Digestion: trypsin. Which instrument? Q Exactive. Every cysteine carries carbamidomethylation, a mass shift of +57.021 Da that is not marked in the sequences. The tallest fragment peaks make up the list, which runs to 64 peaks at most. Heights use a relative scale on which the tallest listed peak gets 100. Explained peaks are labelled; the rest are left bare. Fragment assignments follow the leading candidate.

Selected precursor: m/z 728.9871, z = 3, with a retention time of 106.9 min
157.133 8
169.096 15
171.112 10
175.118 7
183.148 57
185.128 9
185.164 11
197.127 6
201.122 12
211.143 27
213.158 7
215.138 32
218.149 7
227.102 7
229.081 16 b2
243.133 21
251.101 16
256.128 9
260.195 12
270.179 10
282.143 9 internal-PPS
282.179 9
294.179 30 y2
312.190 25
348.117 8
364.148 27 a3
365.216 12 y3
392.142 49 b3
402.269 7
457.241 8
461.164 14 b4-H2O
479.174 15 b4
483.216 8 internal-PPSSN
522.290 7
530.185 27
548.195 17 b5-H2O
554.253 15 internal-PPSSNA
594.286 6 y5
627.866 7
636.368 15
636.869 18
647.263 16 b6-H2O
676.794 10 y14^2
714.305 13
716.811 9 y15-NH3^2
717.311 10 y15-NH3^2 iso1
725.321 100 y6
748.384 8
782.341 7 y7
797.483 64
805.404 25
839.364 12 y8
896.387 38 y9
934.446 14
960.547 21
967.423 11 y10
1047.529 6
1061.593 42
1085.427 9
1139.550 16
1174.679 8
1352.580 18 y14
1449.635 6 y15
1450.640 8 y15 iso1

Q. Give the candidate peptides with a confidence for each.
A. [Acetyl]-ADYSSVAPPSSNAGGGMNDAFK [99%]
Probably co-isolated: IEGDVKGPEVDIEGPEFDIK, charge 3, m/z 729.37; its peaks: b2 at 243.133, y2 at 260.195, y4 at 522.290, y6 at 748.384, y7 at 805.404, y8 at 934.446, y9 at 1047.529, b11 at 1139.550